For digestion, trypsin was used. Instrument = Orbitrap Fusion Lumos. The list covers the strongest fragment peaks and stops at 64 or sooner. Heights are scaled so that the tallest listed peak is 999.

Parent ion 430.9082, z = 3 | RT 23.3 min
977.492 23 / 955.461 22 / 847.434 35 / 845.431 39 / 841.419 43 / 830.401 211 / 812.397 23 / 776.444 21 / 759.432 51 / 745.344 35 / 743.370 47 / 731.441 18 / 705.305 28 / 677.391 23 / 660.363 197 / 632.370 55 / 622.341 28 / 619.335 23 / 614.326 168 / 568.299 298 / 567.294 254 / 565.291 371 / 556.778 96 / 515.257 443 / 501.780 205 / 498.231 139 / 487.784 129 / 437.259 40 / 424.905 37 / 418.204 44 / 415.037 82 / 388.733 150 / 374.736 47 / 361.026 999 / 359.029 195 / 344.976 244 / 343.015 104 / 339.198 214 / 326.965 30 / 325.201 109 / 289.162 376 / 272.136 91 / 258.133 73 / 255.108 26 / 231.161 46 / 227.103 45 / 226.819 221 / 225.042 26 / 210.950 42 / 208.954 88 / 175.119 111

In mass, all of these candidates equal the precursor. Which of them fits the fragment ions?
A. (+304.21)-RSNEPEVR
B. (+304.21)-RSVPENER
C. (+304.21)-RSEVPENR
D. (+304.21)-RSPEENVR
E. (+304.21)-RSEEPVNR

Answer C: (+304.21)-RSEVPENR. Matches (b and y ions) = 4 for A, 6 for B, 14 for C, 4 for D and 9 for E.

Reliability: 99%
Ions assigned: 175.119 y1 | 289.162 y2 | 418.204 y3 | 515.257 y4 | 258.133 y4^2 | 614.326 y5 | 743.370 y6 | 830.401 y7 | 231.161 b1^2 | 677.391 b3 | 339.198 b3^2 | 388.733 b4^2 | 437.259 b5^2 | 501.780 b6^2 | 272.136 y2-17 | 498.231 y4-17 | 812.397 y7-18 | 660.363 b3-17 | 759.432 b4-17 | 424.905 prec-18^3 | 227.103 internal PE